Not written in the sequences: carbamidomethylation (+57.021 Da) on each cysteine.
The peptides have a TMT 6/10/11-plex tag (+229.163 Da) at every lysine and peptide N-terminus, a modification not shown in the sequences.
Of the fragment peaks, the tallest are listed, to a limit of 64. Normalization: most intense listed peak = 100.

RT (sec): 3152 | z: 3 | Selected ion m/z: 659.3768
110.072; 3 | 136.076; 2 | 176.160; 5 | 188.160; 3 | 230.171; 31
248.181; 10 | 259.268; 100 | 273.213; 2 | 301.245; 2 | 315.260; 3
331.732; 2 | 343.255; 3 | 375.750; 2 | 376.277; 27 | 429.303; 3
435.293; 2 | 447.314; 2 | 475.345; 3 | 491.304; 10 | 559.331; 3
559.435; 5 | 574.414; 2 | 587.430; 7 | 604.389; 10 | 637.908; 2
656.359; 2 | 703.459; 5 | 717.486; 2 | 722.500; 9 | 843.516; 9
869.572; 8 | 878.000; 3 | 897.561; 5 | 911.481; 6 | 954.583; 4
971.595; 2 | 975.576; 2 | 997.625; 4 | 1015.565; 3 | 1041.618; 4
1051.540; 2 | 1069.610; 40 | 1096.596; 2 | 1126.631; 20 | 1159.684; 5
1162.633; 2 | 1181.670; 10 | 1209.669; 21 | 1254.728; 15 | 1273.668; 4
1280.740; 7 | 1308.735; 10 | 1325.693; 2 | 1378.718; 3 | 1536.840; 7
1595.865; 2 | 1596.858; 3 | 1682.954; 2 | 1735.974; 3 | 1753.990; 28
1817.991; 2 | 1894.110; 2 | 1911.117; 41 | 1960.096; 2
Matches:
1) KYFGDGM[Oxidation]VIDK - 99%
Mods: oxidation on M7; Molecular formula: C82[13C]12H149N16[15N]3O24S; Monoisotopic mass: 1975.1057 Da; Precursor error: +1.4 ppm; Share of listed intensity explained: 44%; Neutral mass: 1975.109 Da
Identified fragments:
1069.610: b5
230.171: tag ion
376.277: y1
1209.669: b7-CH4SO
1126.631: b6
604.389: y3
1308.735: b8-CH4SO
491.304: y2
722.500: a2
843.516: y6-CH4SO
869.572: a3
587.430: b1
703.459: y4
897.561: b3
559.435: a1
1273.668: b7
1041.618: a5
954.583: b4
1015.565: y8-CH4SO
375.750: b2^2+
1325.693: y10-CH4SO
1162.633: y9-CH4SO
136.076: imm. Y

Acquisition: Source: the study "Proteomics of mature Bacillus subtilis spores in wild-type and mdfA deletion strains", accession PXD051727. Sample: Bacillus subtilis PY79. Proteins were subjected to digestion with trypsin. For these measurements the instrument was Orbitrap Fusion.